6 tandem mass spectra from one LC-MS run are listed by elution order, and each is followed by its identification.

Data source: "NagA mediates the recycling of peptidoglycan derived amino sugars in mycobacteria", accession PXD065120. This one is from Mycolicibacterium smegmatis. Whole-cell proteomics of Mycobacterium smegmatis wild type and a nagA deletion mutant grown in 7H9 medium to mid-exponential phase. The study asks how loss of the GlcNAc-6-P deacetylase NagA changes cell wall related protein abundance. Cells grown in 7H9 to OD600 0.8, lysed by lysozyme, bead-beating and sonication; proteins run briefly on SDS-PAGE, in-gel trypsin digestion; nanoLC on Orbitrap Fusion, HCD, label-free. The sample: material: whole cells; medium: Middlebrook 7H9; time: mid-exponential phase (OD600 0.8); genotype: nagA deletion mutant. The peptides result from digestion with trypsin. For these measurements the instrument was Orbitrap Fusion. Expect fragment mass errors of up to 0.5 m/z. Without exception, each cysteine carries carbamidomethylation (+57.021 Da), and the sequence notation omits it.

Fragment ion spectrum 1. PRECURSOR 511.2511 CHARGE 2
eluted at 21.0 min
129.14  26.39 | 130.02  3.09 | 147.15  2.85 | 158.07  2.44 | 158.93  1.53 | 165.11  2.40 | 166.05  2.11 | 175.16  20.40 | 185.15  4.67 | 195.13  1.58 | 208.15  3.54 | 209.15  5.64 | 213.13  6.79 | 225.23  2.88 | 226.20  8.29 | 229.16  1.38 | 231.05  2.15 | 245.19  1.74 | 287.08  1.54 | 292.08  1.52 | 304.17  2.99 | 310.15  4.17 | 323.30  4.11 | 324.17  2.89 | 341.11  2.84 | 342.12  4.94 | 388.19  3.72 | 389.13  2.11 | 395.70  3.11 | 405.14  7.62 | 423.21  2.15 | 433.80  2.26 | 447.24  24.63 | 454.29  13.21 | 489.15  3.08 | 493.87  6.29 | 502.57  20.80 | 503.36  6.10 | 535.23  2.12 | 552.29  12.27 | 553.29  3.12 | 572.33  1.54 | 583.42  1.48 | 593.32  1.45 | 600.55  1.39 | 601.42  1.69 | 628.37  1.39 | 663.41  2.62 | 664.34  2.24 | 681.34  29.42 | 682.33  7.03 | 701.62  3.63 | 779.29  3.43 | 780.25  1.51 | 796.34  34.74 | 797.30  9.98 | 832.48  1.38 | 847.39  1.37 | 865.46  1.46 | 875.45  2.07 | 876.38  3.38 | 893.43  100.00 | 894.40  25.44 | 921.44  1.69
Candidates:
#1 KPDEFTER (99%)
Explained intensity: 72%
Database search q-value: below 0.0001
Peak annotations:
y1: 175.16
y2: 304.17
y3: 405.14
y4: 552.29
y5: 681.34
y6: 796.34
y7: 893.43
y7^2: 447.24
b2: 226.20
b7: 847.39
y1-17: 158.07
y3-17: 388.19
y4-17: 535.23
y5-18: 663.41
y6-17: 779.29
y7-18: 875.45
y7-17: 876.38
b2-18: 208.15
b2-17: 209.15
b3-18: 323.30
p-18^2: 502.57
y4 isotope: 553.29
y5 isotope: 682.33
y6-17 isotope: 780.25
y6 isotope: 797.30
y7 isotope: 894.40

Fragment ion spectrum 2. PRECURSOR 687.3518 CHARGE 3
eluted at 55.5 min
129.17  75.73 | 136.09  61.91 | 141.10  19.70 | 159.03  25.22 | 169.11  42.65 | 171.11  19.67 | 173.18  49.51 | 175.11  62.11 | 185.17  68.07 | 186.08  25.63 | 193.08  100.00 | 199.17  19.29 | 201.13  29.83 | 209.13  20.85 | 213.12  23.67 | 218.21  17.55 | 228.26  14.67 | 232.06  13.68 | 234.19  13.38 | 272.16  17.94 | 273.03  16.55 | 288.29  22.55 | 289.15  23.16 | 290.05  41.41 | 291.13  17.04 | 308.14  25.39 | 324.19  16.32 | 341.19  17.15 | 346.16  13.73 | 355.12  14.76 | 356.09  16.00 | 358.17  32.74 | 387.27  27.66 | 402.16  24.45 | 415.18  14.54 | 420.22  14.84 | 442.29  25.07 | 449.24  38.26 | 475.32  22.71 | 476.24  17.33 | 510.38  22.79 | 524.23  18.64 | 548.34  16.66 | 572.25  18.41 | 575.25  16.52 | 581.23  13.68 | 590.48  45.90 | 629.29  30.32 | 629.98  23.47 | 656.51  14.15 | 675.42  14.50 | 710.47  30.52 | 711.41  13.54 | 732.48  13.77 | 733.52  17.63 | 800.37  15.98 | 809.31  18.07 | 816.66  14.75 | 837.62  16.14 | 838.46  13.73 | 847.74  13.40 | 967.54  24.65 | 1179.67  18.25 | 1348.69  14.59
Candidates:
#1 IVDDNGVPAPDGTVGELHVR (90%)
Explained intensity: 22%
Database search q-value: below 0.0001
Peak annotations:
y1: 175.11
y4: 524.23
y6: 710.47
y9: 967.54
y11: 1179.67
y11^2: 590.48
b2: 213.12
b17-18^2: 816.66
a2: 185.17
a4: 415.18
y7 or y16^2: 809.31
y6 isotope: 711.41

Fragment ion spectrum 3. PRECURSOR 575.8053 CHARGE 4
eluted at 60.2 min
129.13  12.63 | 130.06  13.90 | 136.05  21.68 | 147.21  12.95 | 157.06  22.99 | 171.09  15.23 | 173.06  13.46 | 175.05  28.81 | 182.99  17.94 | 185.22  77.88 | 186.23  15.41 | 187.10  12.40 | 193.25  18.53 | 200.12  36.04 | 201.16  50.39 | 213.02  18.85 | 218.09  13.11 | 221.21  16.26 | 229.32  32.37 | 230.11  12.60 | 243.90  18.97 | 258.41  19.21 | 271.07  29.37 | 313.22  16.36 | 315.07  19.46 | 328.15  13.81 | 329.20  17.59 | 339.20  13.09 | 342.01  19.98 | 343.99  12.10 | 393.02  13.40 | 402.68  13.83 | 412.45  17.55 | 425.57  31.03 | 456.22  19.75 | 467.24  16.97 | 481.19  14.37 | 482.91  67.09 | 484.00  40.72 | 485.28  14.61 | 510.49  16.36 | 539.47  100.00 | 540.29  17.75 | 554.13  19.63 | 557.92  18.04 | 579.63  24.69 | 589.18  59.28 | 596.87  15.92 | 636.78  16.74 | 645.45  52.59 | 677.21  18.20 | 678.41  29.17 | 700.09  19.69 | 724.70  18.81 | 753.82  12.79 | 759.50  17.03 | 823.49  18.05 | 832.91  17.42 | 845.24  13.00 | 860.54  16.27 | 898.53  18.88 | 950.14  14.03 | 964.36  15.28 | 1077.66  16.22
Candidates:
#1 AQALAEAGADLLVIDTAHGHQAK (99%)
Explained intensity: 41%
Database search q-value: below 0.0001
Peak annotations:
y1: 147.21
y2: 218.09
y6: 677.21
y6^2: 339.20
y8^2: 425.57
y9: 964.36
y10^2: 539.47
y11^2: 589.18
y11^3: 393.02
y12^2: 645.45
y14^2: 759.50
y16^2: 823.49
b2: 200.12
b3: 271.07
b10: 898.53
y1-18: 129.13
y1-17: 130.06
y3-17: 329.20
b2-17: 182.99
y3-18 or b7^2: 328.15
y9^2 or y4: 482.91
y10 or b22^2: 1077.66

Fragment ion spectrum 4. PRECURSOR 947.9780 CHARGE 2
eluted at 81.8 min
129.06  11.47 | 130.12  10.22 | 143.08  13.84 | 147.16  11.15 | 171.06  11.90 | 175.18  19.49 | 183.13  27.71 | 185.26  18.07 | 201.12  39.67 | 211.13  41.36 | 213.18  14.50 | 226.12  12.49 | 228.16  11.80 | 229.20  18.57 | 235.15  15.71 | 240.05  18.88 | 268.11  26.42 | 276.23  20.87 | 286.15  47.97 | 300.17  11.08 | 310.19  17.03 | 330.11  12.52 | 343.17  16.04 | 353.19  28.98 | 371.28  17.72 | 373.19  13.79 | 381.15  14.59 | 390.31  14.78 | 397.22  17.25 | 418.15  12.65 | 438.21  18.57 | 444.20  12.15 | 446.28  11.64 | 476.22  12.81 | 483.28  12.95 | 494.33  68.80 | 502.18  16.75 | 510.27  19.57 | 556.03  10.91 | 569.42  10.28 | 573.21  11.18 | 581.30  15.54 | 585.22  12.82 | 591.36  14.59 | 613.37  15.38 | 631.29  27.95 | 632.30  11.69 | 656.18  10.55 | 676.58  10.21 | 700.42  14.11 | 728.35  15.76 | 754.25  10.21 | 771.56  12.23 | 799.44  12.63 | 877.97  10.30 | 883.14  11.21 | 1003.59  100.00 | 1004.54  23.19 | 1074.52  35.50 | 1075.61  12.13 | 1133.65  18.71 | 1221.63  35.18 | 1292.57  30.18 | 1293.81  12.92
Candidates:
#1 EVGIGFAFAPQFHPSYK (99%)
Explained intensity: 54%
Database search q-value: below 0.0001
Peak annotations:
y1: 147.16
y2: 310.19
y3: 397.22
y4: 494.33
y5: 631.29
y8: 1003.59
y9: 1074.52
y10: 1221.63
y11: 1292.57
b2: 229.20
b3: 286.15
y1-18: 129.06
y4-18: 476.22
y5-18: 613.37
b2-18: 211.13
b3-18: 268.11
b4-18: 381.15
b5-18: 438.21
b6-18: 585.22
a2: 201.12
a4: 371.28
y5 isotope: 632.30
y8 isotope: 1004.54
y9 isotope: 1075.61

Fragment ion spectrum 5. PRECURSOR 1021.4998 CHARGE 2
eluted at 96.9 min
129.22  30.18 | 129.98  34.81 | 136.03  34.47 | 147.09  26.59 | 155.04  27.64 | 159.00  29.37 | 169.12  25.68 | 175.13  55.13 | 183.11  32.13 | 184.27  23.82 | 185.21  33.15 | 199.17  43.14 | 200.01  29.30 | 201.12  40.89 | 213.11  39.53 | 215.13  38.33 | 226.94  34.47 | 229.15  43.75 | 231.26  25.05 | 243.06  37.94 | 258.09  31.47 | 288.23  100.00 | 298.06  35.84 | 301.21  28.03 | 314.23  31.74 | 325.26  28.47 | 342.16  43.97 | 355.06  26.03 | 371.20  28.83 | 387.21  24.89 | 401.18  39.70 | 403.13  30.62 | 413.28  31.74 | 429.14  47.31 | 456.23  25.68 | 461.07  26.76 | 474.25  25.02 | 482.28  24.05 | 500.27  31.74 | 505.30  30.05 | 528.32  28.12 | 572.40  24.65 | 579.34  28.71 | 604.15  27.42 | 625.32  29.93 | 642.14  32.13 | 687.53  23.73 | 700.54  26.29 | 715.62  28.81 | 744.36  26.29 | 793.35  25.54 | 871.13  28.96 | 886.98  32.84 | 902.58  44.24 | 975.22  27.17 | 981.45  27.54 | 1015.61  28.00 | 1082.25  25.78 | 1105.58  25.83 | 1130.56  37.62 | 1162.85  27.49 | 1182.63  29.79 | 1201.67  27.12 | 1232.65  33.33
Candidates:
#1 ADLEAPEDADLGTEVLDLR (99%)
Explained intensity: 28%
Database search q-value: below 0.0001
Peak annotations:
y1: 175.13
y2: 288.23
y3: 403.13
y6: 744.36
y8: 902.58
y9: 1015.61
y10: 1130.56
y11: 1201.67
b4: 429.14
b5: 500.27
b2-18: 169.12
b5-18: 482.28
b6-18: 579.34
a2: 159.00
a4: 401.18

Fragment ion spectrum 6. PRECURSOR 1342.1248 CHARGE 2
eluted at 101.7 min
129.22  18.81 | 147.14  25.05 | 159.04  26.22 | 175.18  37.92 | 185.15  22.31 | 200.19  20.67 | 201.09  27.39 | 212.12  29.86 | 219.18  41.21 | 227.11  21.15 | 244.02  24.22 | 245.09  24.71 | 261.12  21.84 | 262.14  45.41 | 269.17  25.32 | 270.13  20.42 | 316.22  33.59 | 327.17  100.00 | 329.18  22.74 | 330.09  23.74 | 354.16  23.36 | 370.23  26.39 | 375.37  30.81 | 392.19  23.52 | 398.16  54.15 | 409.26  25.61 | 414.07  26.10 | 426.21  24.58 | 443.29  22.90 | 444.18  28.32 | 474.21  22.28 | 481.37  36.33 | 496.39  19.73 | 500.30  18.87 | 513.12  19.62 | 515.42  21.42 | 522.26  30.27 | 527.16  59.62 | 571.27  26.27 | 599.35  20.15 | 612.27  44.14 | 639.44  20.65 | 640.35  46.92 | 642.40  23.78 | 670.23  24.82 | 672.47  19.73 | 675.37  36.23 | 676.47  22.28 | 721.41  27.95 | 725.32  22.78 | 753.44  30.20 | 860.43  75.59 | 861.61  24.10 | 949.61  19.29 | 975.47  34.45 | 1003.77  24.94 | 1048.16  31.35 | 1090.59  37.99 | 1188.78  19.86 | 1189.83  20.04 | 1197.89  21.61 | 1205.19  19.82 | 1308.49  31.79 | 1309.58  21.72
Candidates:
#1 FAAPGGDAELLGLYFADDGQHFESR (90%)
Explained intensity: 30%
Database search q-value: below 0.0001
Peak annotations:
y1: 175.18
y5: 675.37
y7: 860.43
y8: 975.47
y9: 1090.59
y11: 1308.49
y22^2: 1197.89
b2: 219.18
b5: 444.18
y2-17: 245.09
y22-18^2: 1188.78
b2-18: 201.09
b4-17: 370.23
b5-18: 426.21
y2 or a3: 262.14
y7 isotope: 861.61
y11 isotope: 1309.58